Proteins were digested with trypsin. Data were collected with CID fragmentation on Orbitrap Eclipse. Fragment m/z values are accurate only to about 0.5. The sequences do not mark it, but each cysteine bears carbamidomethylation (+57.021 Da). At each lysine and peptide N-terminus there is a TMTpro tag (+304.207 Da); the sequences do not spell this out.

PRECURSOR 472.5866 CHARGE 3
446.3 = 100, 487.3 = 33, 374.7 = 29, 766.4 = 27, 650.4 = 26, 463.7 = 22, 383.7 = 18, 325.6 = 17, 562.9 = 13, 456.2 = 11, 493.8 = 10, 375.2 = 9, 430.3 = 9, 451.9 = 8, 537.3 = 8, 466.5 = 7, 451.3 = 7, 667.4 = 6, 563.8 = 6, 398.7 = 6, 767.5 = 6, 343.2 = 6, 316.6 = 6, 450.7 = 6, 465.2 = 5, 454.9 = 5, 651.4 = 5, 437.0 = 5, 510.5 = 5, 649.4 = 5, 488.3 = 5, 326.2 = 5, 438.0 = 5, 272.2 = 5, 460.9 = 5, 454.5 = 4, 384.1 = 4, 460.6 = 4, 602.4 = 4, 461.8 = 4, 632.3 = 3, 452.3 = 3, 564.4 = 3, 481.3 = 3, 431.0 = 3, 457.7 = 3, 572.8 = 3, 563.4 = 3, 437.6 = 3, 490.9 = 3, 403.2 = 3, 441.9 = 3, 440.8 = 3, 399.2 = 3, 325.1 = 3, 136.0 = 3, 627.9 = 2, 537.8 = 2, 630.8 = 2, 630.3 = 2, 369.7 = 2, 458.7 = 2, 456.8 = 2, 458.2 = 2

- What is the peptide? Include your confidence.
  SSTSVYGSAPR
Match confidence: very high, 99%

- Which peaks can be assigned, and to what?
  {"272.2": "y2", "343.2": "y3", "430.3": "y4", "487.3": "y5", "650.4": "y6", "325.6": "y6^2", "375.2": "y7^2", "667.4": "b4", "766.4": "b5", "383.7": "b5^2", "493.8": "b7^2", "649.4": "b4-H2O", "374.7": "b5-H2O^2", "456.2": "b6-H2O^2", "451.3": "a2", "136.0": "immonium Y", "488.3": "y5 iso1", "651.4": "y6 iso1", "767.5": "b5 iso1"}

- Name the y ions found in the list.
  y2, y3, y4, y5, y6 and y7.

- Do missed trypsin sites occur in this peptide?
  No site was missed.

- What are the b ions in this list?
  b4, b5 and b7.